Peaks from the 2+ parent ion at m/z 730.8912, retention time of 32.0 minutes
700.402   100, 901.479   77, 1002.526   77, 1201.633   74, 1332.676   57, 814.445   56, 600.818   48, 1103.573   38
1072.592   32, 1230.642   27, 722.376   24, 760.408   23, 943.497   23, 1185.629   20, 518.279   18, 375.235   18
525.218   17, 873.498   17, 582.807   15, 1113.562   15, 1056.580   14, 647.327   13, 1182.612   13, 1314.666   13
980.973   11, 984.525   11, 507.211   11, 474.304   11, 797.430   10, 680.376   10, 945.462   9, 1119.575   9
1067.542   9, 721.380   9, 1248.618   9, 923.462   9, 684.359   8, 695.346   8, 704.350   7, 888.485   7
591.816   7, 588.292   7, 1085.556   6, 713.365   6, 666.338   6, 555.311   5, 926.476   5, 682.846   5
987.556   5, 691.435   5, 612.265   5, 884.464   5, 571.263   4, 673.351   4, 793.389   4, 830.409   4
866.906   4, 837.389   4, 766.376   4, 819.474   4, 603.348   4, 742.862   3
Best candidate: KMEAQILELEEK (prob. 99%)
Modifications: none
Monoisotopic mass: 1459.7592 Da
Error: +5.9 ppm
Intensity explained: 38%
Cleavages seen: 10 of 11
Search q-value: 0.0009
Order taken from the database: A4-Q5
Fragment annotation: y4 at 518.279; b5-17 at 571.263; y5 at 647.327; precursor-17(2+) at 722.376; y6 at 760.408; b7-17 at 797.430; b7 at 814.445; y7 at 873.498; b8-17 at 926.476; b8 at 943.497; y8-17 at 984.525; b9 at 1056.580; y9 at 1072.592; b10 at 1185.629; y10 at 1201.633; b11 at 1314.666; y11 at 1332.676

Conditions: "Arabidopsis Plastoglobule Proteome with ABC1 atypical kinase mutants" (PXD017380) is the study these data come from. Derived from Arabidopsis thaliana. Sample conditions: strain: Col-0; time: 2.5 weeks growth; medium: soil, 16 hour photoperiod. Proteins were cut into peptides with trypsin. MS instrument: Q Exactive.